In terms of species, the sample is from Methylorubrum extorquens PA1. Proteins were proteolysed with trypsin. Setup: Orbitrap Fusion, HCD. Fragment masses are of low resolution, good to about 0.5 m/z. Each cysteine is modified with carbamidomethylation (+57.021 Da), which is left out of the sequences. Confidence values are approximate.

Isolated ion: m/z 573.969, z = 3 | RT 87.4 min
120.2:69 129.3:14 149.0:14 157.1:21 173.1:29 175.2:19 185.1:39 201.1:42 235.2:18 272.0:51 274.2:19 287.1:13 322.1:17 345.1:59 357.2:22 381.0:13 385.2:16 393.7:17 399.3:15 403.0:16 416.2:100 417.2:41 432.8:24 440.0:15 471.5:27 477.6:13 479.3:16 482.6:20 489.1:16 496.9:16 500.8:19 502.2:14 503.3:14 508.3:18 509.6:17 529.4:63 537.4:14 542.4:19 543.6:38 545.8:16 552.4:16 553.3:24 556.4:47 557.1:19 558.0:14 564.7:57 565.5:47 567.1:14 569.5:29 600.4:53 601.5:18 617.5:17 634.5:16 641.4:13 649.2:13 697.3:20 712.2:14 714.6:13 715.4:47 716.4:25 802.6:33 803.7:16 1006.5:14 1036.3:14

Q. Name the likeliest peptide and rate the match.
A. AEAILDTGFSDALAAVR
Assignment confidence: 0.99

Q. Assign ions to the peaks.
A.
y4 416.2
F immonium 120.2
y5 529.4
y3 345.1
y6 600.4
b3 272.0
y7 715.4
b2 201.1
y8 802.6
a2 or y3++ 173.1
y7 M+1 716.4
y1-H2O 157.1
y2 274.2
y1 175.2
y6 M+1 601.5
y8 M+1 803.7
b4 385.2
y4-NH3 399.3
y10 1006.5